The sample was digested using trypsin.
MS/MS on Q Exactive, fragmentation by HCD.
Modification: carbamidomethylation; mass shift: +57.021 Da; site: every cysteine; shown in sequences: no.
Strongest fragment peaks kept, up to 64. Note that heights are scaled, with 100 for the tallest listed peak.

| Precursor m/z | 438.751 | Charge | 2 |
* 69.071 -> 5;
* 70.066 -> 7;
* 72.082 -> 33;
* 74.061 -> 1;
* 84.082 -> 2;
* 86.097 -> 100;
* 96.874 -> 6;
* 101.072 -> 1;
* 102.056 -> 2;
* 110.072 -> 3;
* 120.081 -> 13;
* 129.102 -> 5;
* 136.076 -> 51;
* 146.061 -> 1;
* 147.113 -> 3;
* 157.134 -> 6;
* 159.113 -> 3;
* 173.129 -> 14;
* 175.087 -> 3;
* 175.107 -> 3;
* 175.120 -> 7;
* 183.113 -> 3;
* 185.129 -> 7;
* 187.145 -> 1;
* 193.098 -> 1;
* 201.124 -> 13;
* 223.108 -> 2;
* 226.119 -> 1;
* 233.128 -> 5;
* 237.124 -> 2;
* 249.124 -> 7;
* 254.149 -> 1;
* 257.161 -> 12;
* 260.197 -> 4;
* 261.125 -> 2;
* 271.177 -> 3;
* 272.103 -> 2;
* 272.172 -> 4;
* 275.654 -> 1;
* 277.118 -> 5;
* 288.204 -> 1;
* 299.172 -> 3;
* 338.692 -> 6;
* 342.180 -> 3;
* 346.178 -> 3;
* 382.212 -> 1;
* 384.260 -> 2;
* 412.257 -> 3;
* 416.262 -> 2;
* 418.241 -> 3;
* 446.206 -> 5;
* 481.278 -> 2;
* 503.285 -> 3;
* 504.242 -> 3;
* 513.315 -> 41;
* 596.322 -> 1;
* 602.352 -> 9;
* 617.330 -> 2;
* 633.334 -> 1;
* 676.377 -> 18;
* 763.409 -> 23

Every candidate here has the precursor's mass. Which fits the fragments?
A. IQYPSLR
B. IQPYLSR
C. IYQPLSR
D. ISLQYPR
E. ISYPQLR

Which one? E, ISYPQLR. Number of matched b and y ions: 4 for A, 3 for B, 3 for C, 7 for D and 10 for E.

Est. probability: 0.99
Annotated peaks: y1 = 175.120, y2 = 288.204, y3 = 416.262, y4 = 513.315, y4^2+ = 257.161, y5 = 676.377, y5^2+ = 338.692, y6 = 763.409, y6^2+ = 382.212, b2 = 201.124, y2-NH3 = 271.177, b2-H2O = 183.113, b3-H2O = 346.178, a2 = 173.129, internal PQ = 226.119, internal YP-CO = 233.128, internal YP = 261.125, imm. P = 70.066, imm. L/I = 86.097, imm. Q = 101.072, imm. Y = 136.076